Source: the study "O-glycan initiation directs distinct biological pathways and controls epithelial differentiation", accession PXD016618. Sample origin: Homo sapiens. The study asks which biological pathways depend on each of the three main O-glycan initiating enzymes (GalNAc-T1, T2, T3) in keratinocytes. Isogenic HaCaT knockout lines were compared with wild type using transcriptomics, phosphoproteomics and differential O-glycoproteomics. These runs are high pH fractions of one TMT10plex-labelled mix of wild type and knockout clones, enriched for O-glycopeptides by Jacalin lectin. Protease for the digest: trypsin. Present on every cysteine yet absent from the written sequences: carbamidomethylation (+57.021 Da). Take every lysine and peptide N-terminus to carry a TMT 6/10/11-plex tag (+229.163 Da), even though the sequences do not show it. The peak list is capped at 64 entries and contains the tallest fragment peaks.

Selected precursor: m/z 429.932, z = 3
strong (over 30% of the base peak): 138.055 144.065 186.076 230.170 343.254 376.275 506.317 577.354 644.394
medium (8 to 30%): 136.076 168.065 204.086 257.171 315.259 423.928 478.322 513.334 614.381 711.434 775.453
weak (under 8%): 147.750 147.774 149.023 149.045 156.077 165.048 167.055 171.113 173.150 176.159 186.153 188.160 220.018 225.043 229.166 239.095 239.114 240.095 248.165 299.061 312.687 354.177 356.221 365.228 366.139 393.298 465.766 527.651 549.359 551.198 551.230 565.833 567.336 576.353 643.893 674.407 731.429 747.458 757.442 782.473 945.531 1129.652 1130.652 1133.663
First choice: LYAPTHK
Confidence: 99%
Calculated mass: 1286.7753 Da
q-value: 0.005
Source protein: Golgi integral membrane protein 4 (GOLIM4, O00461)
Location: 304-310
Taxon: Homo sapiens
Measured neutral mass: 1286.774 Da
Residues the ladder does not order: none
Identified fragments: 376.275 = y1 | 513.334 = y2 | 257.171 = y2++ | 614.381 = y3 | 711.434 = y4 | 356.221 = y4++ | 782.473 = y5 | 945.531 = y6 | 343.254 = b1 | 506.317 = b2 | 577.354 = b3 | 674.407 = b4 | 775.453 = b5 | 757.442 = b5-H2O | 315.259 = a1 | 478.322 = a2 | 549.359 = a3 | 747.458 = a5 | 423.928 = parent-H2O+++ | 644.394 = parent++ | 239.114 = TH internal | 136.076 = immonium Y | 230.170 = intact tag